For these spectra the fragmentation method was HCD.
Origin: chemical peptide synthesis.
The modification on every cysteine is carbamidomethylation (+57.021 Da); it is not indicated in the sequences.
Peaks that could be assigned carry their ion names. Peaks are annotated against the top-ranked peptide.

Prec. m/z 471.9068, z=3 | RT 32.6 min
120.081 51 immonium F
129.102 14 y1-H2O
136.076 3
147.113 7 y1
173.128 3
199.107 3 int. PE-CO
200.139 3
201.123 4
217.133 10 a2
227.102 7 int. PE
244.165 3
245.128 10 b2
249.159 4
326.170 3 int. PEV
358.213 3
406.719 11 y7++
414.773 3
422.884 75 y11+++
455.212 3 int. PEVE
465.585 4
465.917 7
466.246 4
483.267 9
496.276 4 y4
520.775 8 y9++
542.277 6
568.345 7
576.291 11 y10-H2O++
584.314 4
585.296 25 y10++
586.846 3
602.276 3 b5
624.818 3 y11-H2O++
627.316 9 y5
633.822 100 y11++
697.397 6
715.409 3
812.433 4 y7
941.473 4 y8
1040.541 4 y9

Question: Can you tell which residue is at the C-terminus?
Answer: Lysine, i.e. K.

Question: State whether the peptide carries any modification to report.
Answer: None.

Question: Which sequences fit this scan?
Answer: FPEVEGKMTTFK (0.99)